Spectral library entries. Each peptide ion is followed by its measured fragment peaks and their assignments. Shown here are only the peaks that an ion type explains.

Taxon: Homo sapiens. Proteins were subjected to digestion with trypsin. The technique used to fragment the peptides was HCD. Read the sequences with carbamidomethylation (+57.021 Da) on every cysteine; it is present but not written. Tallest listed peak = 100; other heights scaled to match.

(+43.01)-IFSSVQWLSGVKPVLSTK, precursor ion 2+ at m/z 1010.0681
157.10 = 28 b1+, 304.16 = 44 b2+, 335.19 = 29 y3+,
373.19 = 24 b3-H2O+, 391.20 = 15 b3+, 448.27 = 15 y4+,
460.22 = 54 b4-H2O+, 559.29 = 71 b5-H2O+, 577.29 = 23 b5+,
644.40 = 79 y6+, 772.49 = 41 y7+, 891.43 = 44 b7+,
928.58 = 45 y9+, 932.02 = 28 y17++, 932.52 = 36 y17++ isotope,
1001.56 = 17 precursor-NH3++, 1004.52 = 18 b8+, 1015.61 = 100 y10+,
1128.70 = 65 y11+, 1314.78 = 73 y12+, 1425.81 = 25 y13-NH3+,
1442.83 = 42 y13+, 1541.89 = 15 y14+
Assignment confidence: 99%

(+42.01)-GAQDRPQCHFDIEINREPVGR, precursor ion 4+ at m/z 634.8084
171.08 = 16 b2+, 175.12 = 15 y1+, 428.26 = 28 y4+,
470.77 = 22 y8++, 527.94 = 18 y13+++, 546.74 = 19 b9++,
570.26 = 14 b5+, 591.83 = 62 y10++, 610.05 = 29 y20++++,
610.30 = 38 y20++++ isotope, 630.55 = 39 precursor-NH3++++, 630.80 = 48 precursor-NH3++++ isotope,
649.35 = 82 y11++, 656.32 = 16 y16+++, 677.78 = 27 b11++,
722.88 = 100 y12++, 746.70 = 32 y18+++, 789.39 = 30 y19+++,
791.42 = 27 y13++, 795.37 = 25 b7+, 955.40 = 38 b8+
Assignment confidence: 99%